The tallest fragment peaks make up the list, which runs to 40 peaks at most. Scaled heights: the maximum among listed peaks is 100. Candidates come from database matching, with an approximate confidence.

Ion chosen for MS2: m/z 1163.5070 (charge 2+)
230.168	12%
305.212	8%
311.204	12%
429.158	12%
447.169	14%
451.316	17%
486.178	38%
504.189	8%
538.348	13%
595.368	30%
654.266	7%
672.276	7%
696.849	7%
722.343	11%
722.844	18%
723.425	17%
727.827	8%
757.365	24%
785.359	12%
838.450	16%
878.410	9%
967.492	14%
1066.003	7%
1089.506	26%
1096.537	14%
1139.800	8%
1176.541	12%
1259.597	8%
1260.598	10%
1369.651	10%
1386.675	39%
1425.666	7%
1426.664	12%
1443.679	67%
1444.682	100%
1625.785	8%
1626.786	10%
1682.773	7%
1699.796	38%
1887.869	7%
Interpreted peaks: 451.32 is y1 +K[+304.2071], 538.35 is y2 +S, 595.37 is y3 +G, 723.43 is y4 +Q, 838.45 is y5 +D, 967.49 is y6 +E, 1096.54 is y7 +E, 1259.60 is y8 +Y, 1443.68 is y10 +PS, 722.34 is y10 2+, 447.17 is b4, 504.19 is b5 +G, 1425.67 is y10-H2O, 1426.66 is y10-NH3, 1625.79 is y12-H3PO4, 429.16 is b4-H2O, 486.18 is b5-H2O, 672.28 is b7-H3PO4, 785.36 is b8-H3PO4, 305.21 is whole tag, 722.84 is y10 2+ isotope, 1260.60 is y8 isotope, 1444.68 is y10 isotope, 1626.79 is y12-H3PO4 isotope
Rank 1: [+42.0106]-STDTGVS[+79.9663]LPSYEEDQGSK[+304.2071]
Assignment confidence: secure
Theoretical neutral mass: 2325.0222 Da; Bond coverage: 11 of 17; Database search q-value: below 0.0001; From protein: HIG1 domain family member 1A, mitochondrial (HIGD1A, Q9Y241); Position in protein: 2-19; Observed mass: 2324.999 Da

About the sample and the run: The study covers Homo sapiens and Bos taurus. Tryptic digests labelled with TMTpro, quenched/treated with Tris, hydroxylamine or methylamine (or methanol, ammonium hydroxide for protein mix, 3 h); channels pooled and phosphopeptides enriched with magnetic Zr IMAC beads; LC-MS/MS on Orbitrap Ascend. Conditions of this sample: strain: Expi293; material: cell line tryptic peptides; treatment: pooled quench conditions; extract: phosphopeptide enriched (Zr IMAC); pooled channels: Tris, hydroxylamine, methylamine quench. Digestion was done with trypsin. Fragment spectra were generated by HCD and measured on Orbitrap Ascend.